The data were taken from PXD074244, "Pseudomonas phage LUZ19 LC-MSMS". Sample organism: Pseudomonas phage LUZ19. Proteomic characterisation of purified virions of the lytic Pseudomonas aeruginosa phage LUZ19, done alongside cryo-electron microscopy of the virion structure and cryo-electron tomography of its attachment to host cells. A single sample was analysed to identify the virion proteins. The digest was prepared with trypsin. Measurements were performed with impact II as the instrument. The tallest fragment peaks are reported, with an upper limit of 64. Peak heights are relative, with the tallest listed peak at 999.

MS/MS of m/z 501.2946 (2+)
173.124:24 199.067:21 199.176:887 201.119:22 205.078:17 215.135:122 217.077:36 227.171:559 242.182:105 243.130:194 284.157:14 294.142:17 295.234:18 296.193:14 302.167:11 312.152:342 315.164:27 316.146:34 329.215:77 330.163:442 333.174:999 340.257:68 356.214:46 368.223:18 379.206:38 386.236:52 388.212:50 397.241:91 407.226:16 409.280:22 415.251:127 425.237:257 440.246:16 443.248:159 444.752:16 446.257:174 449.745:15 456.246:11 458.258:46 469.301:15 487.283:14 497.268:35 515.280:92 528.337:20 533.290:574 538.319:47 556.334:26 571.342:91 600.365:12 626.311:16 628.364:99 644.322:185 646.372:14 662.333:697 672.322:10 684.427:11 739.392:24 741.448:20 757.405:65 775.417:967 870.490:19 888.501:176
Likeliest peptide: LLLESIKGE [very high, 99%]
Modifications: none | Formula: C45H80N10O15 | Monoisotopic mass: 1000.5805 Da | Bond coverage: 6 of 8 | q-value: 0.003 | Source protein: Internal virion protein (gp37, A9J7C5) | Neutral mass: 1000.575 Da | Stretches of unproven order: K7-E9
Annotated peaks:
- 227.17: b2
- 312.15: int LES-H2O
- 315.16: y3-H2O
- 316.15: y3-NH3
- 329.22: int SIK
- 330.16: int LES
- 333.17: y3
- 340.26: b3
- 356.21: int LLE
- 379.21: y7-H2O++
- 386.24: int SIKG
- 388.21: y7++
- 443.25: int LLES
- 444.75: y8++
- 446.26: y4
- 458.26: int ESIK
- 469.30: b4
- 515.28: y5-H2O
- 528.34: a5
- 533.29: y5
- 538.32: b5-H2O
- 556.33: b5
- 644.32: y6-H2O
- 662.33: y6
- 757.41: y7-H2O
- 775.42: y7
- 870.49: y8-H2O
- 888.50: y8